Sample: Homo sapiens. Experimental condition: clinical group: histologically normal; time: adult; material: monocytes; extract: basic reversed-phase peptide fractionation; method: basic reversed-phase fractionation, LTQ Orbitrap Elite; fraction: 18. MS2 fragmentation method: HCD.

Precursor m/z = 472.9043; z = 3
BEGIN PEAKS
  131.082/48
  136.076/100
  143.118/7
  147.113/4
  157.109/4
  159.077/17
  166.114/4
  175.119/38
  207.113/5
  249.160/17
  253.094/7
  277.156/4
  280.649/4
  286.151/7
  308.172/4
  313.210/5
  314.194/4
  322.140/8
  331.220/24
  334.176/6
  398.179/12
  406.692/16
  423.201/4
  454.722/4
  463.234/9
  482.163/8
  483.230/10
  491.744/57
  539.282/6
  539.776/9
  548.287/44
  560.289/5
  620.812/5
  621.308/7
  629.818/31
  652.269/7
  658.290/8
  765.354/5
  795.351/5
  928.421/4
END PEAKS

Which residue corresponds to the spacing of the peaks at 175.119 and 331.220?
Gap of 156.101 observed, consistent with residue mass 156.101 for arginine (R).

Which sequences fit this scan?
SAYLGLHDNDRR (confidence 0.99)

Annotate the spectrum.
immonium Y at 136.076, y8^2 at 491.744, a2 at 131.082, y9^2 at 548.287, y1 at 175.119, y10^2 at 629.818, y2 at 331.220, internal-YL-28 at 249.160, b2 at 159.077, y6^2 at 406.692, y6-17^2 at 398.179, y8-17^2 at 483.230, y7^2 at 463.234, y9-17^2 at 539.776, b3 at 322.140, y5-17 at 658.290, internal-HDND at 482.163, y10-17^2 at 621.308, internal-HD at 253.094, y9-18^2 at 539.282, internal-YLG at 334.176, y4 at 560.289, y2-18 at 313.210, y6-17 at 795.351, y10-18^2 at 620.812, internal-GLHD at 423.201, y1-18 at 157.109, y2-17 at 314.194, internal-GLH at 308.172, y4^2 at 280.649, y2^2 at 166.114, y7-17^2 at 454.722, internal-YL at 277.156

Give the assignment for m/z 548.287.
Assignment for m/z 548.287: y9^2, i.e. the last 9 residues (LGLHDNDRR), charge 2+.

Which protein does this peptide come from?
Putative RNA-binding protein Luc7-like 1 (LUC7L, Q9NQ29), residues 194 to 205; number of other genes with the same peptide: 1.

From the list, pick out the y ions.
y1, y2, y4, y6, y7, y8, y9 and y10.

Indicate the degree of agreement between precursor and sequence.
Theoretical m/z = 472.9041, thus error = +0.3 ppm.